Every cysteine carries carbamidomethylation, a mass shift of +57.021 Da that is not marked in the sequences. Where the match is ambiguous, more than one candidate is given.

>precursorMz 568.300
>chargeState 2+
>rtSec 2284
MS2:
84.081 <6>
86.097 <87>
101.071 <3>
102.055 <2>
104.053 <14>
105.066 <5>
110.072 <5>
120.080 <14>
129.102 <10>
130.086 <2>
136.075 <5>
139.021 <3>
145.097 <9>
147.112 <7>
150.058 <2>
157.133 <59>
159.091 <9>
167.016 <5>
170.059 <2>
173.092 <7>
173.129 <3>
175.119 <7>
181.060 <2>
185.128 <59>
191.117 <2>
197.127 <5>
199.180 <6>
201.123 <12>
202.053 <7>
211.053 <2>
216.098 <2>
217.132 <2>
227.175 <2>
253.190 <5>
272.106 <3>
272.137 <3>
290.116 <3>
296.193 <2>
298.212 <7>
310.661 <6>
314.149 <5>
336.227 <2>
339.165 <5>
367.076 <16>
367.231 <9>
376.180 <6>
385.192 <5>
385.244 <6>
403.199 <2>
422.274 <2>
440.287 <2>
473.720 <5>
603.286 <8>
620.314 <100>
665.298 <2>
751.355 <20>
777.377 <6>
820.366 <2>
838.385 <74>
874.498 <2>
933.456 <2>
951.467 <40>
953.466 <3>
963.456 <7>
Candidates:
  ALLSMPNSFR [very high]
Modifications: none | Formula: C50H82N14O14S | Share of listed intensity explained: 75% | Bond coverage: 5 of 9 | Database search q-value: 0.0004 | Protein: Vitellogenin (NEZAVI_LOCUS339, A0A9P0E0R0) | Neutral mass: 1134.585 Da | Order not fixed by the main ion series: A1-L2, P6-F9
Assignments: 86.097 L/I immonium; 104.053 M immonium; 120.080 F immonium; 157.133 a2+; 173.129 LS-CO internal; 175.119 y1+; 185.128 b2+; 199.180 LL-CO internal; 201.123 LS internal; 227.175 LL internal; 298.212 b3+; 310.661 y5++; 367.231 b4-H2O+; 376.180 y6++; 385.244 b4+; 603.286 y5-NH3+; 620.314 y5+; 751.355 y6+; 838.385 y7+; 933.456 y8-H2O+; 951.467 y8+

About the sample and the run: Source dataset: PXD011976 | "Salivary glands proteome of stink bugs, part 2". Sample organism: Nezara viridula. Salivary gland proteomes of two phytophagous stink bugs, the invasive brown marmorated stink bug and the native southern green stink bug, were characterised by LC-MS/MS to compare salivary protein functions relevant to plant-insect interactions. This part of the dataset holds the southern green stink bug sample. Recorded for this sample: material: salivary glands; sex and stage: mature female; extract: soluble protein extract, trypsin digest. Enzyme used for proteolysis: trypsin. Instrument: Q Exactive Plus.